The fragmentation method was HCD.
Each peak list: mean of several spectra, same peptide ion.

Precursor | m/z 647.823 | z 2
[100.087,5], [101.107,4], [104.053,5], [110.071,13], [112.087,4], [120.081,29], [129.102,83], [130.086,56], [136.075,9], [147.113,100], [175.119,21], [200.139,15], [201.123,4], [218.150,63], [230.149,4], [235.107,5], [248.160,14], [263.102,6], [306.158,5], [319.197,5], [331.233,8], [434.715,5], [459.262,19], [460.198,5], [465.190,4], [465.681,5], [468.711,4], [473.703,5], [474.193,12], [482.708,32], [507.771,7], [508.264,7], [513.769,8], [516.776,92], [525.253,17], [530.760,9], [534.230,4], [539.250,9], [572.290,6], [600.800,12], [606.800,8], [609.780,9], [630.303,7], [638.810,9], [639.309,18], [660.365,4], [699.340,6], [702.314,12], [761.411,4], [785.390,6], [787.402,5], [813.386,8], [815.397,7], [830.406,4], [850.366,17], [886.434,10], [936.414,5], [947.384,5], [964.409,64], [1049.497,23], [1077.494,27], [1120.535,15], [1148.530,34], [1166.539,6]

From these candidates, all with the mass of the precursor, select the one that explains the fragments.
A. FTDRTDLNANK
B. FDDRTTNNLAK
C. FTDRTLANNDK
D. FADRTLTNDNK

B.

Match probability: 0.99
Assigned peaks:
147.113 → y1+
218.150 → y2+
331.233 → y3+
660.365 → y6+
761.411 → y7+
459.262 → y8++
516.776 → y9++
263.102 → b2+
534.230 → b4+
850.366 → b7+
964.409 → b8+
482.708 → b8++
1077.494 → b9+
539.250 → b9++
1148.530 → b10+
129.102 → y1-H2O+
130.086 → y1-NH3+
200.139 → y2-H2O+
201.123 → y2-NH3+
507.771 → y9-H2O++
508.264 → y9-NH3++
947.384 → b8-NH3+
473.703 → b8-H2O++
474.193 → b8-NH3++
235.107 → a2+
936.414 → a8+
1049.497 → a9+
1120.535 → a10+
638.810 → p-H2O++
639.309 → p-NH3++
101.107 → imm K
112.087 → imm R-NH3
120.081 → imm F